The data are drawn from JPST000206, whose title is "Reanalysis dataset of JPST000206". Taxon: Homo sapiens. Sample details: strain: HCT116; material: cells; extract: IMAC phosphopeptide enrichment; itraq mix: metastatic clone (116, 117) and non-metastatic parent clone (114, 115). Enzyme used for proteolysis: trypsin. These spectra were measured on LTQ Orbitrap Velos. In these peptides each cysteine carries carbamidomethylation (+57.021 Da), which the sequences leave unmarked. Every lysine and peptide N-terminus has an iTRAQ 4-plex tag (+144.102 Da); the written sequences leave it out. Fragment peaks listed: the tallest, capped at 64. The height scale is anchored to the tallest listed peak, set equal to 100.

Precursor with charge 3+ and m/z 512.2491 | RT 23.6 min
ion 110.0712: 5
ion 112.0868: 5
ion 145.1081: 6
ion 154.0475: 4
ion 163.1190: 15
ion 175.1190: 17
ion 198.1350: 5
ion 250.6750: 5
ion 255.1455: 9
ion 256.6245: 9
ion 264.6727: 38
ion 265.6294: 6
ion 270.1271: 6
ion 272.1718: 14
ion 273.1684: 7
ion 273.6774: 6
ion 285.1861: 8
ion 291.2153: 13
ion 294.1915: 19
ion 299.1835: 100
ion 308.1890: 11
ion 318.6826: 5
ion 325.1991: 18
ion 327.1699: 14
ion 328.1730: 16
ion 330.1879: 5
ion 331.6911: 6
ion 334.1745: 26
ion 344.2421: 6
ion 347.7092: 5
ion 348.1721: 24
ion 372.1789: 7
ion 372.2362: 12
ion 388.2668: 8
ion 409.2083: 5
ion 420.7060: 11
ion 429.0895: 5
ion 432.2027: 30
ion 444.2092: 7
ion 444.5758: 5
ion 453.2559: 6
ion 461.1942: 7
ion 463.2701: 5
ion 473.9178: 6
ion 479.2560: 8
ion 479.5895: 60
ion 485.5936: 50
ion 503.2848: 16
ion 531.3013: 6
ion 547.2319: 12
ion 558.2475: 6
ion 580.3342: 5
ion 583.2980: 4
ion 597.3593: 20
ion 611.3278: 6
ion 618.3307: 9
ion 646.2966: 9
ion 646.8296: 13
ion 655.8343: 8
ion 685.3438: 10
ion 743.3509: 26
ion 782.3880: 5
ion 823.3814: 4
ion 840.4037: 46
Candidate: GAVRS[Phospho]PPVDCPR
Posterior probability: 99%
PTMs: phosphorylation on S5
Precursor error: +0.6 ppm
Matched intensity: 57%
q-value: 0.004
Source protein: F-actin-uncapping protein LRRC16A (CARMIL1, Q5VZK9)
Protein positions: 1097-1108
Fragment ions: imm(R-17) 112.09, whole tag 145.11, y1 175.12, y2-17 255.15, b4^2+ 264.67, y2 272.17, b2 273.17, b5-98^2+ 299.18, a3 344.24, b6-98^2+ 347.71, b5^2+ 348.17, y6^2+ 372.18, b3 372.24, int(PPVD) 409.21, y7^2+ 420.71, y3 432.20, precursor-98^3+ 479.59, b9-98^2+ 503.28, y4 547.23, b10-98^2+ 583.30, b5-98 597.36, y5 646.30, y6 743.35, y7-17 823.38, y7 840.40